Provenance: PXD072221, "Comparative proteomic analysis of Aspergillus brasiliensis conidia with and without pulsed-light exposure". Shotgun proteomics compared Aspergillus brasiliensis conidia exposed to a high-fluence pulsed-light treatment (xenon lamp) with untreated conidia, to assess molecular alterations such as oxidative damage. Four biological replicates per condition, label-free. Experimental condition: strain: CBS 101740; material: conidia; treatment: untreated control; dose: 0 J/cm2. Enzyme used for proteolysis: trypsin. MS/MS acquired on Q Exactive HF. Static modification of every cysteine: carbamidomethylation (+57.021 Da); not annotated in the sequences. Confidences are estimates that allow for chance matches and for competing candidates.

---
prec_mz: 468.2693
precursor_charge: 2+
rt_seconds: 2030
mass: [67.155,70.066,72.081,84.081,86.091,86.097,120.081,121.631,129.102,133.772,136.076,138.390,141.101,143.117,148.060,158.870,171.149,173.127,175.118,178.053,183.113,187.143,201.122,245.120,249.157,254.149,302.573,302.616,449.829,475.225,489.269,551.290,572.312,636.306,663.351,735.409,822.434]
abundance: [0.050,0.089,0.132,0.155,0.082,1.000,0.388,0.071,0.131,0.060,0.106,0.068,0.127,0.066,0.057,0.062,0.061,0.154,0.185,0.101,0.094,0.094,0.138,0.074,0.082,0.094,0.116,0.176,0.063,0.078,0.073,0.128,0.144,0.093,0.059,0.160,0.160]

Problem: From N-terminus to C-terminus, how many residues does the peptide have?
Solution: 8 residues long.

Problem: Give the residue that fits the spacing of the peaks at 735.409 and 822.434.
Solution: Delta = 87.025; match: serine (S) (residue mass 87.032).

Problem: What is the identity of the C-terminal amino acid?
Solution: R, arginine.

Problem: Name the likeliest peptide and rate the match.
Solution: ISALVNYR (prob. 95%)

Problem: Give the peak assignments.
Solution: 72.081 (imm V) | 86.097 (imm L/I) | 136.076 (imm Y) | 173.127 (a2) | 175.118 (y1) | 183.113 (b2-18) | 201.122 (b2) | 254.149 (b3-18) | 551.290 (y4) | 735.409 (y6) | 822.434 (y7)

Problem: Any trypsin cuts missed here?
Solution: Zero.

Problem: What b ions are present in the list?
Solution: b2.